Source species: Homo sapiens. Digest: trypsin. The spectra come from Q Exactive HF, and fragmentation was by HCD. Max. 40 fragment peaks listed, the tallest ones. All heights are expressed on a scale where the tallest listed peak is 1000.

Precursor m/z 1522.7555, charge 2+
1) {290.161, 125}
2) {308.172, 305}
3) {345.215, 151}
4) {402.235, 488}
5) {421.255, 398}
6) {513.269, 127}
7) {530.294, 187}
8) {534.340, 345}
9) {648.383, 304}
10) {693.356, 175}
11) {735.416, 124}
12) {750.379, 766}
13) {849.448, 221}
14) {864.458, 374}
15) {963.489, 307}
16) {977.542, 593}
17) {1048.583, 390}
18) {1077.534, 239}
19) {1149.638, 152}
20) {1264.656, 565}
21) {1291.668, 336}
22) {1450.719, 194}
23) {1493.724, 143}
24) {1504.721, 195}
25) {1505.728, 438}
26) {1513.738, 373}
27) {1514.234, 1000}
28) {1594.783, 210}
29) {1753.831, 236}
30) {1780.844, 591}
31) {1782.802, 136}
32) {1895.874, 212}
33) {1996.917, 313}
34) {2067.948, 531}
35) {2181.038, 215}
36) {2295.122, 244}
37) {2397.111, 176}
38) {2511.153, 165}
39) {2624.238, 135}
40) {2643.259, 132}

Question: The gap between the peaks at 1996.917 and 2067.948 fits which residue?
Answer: The gap comes to 71.031. The residue that fits is alanine (A), residue mass 71.037.

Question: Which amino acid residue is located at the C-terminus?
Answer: The residue is lysine (K).

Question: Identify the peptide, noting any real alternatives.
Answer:
#1 HGIILNSEIATN(+0.98)GETSDTLNNVGYQGPTK, 99%

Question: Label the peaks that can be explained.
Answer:
b3-H2O: 290.16
b3: 308.17
y3: 345.22
y4: 402.24
b4: 421.26
y5-NH3: 513.27
y5: 530.29
b5: 534.34
b6: 648.38
y6: 693.36
b7: 735.42
y7: 750.38
y8: 849.45
b8: 864.46
y9: 963.49
b9: 977.54
b10: 1048.58
y10: 1077.53
b11: 1149.64
b12: 1264.66
y12: 1291.67
b14: 1450.72
y14: 1493.72
p-H2O++: 1513.74
p-NH3++: 1514.23
y15: 1594.78
b17: 1753.83
y17: 1780.84
y18: 1895.87
y19: 1996.92
y20: 2067.95
y21: 2181.04
b22: 2295.12
y23: 2397.11
y24: 2511.15
y25: 2624.24
b25: 2643.26

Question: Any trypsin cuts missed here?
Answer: No site was missed.

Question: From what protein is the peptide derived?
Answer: Leucine-rich repeat flightless-interacting protein 1 (LRRFIP1, Q32MZ4), residues 251 to 279.

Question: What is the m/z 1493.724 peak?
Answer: Identity of m/z 1493.724: y14 - the last 14 residues (SDTLNNVGYQGPTK), charge 1+.

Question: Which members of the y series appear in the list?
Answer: y3, y4, y5, y6, y7, y8, y9, y10, y12, y14, y15, y17, y18, y19, y20, y21, y23, y24 and y25.